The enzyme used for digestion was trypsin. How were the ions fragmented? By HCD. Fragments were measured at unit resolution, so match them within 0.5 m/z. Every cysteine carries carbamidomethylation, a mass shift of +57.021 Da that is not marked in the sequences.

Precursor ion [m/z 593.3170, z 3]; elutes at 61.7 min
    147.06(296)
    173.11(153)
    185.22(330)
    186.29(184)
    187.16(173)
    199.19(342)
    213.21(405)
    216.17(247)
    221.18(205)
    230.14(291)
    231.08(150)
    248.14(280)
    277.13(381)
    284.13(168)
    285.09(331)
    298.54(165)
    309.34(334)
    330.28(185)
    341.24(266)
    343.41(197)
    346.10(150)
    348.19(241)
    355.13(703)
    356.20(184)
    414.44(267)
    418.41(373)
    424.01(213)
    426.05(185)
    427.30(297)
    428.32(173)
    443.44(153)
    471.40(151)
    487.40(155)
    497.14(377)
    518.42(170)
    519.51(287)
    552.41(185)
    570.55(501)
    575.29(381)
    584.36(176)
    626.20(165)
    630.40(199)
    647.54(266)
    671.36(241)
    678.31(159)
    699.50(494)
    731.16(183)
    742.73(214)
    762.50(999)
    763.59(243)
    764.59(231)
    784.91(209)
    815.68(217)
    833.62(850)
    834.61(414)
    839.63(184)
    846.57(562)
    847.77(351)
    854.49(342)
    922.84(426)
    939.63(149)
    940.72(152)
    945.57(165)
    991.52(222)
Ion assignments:
y1 +K: 147.06
y2 +T: 248.14
y4 +GL: 418.41
y5 +T: 519.51
y6 +Q: 647.54
y7 +D: 762.50
y8 +A: 833.62
b4: 471.40
b5 +V: 570.55
b6 +E: 699.50
b7 +M[Oxidation]: 846.57
b7++: 424.01
b8 +V: 945.57
y3-H2O: 343.41
b5-H2O: 552.41
a3: 330.28
a4: 443.44
b2 or y2-H2O: 230.14
b11++ or y6-NH3: 630.40
y7 isotope: 763.59
y8 isotope: 834.61
b7 isotope: 847.77
Matches:
- KTQLVEM[Oxidation]VADQTGLTK	very strong, 99%
Elemental formula: C75H132N20O27S
Calculated monoisotopic mass: 1776.9292 Da
Precursor error: +0.0 ppm
Backbone bonds with an ion: 11 of 15
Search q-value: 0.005
Peptide ends: one end was not made by the enzyme
Residues whose order the peaks leave open: K1-L4, G13-L14